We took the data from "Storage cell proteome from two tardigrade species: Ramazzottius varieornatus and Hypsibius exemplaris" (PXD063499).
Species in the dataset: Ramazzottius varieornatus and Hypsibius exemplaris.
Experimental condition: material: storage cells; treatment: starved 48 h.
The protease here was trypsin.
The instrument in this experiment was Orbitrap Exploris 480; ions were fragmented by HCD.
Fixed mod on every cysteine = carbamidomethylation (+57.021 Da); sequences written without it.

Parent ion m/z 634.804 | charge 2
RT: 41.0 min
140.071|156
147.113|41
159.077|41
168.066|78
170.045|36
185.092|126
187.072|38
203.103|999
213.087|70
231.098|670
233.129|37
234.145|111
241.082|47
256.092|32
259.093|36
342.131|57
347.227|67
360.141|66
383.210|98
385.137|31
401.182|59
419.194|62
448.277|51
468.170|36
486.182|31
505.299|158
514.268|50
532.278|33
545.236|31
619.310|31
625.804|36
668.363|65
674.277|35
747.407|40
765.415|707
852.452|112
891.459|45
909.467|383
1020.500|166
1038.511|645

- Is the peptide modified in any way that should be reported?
  No modification to report.

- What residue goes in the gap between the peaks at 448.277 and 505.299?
  The step is 57.022; glycine (G) has residue mass 57.021 and matches it.

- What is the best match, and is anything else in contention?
  TEEGSPYGTISK, 99%

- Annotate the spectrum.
  * 147.113 = y1
* 159.077 = internal GT
* 185.092 = internal SP
* 187.072 = internal EG
* 203.103 = a2
* 213.087 = b2-H2O
* 231.098 = b2
* 234.145 = y2
* 241.082 = internal EE-H2O
* 259.093 = internal EE
* 342.131 = b3-H2O
* 347.227 = y3
* 360.141 = b3
* 383.210 = y7 2+
* 419.194 = internal PYGT
* 448.277 = y4
* 486.182 = b5-H2O
* 505.299 = y5
* 532.278 = internal PYGTI
* 619.310 = internal PYGTIS
* 625.804 = parent-H2O 2+
* 668.363 = y6
* 747.407 = y7-H2O
* 765.415 = y7
* 852.452 = y8
* 891.459 = y9-H2O
* 909.467 = y9
* 1020.500 = y10-H2O
* 1038.511 = y10

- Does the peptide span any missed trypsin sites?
  No site was missed.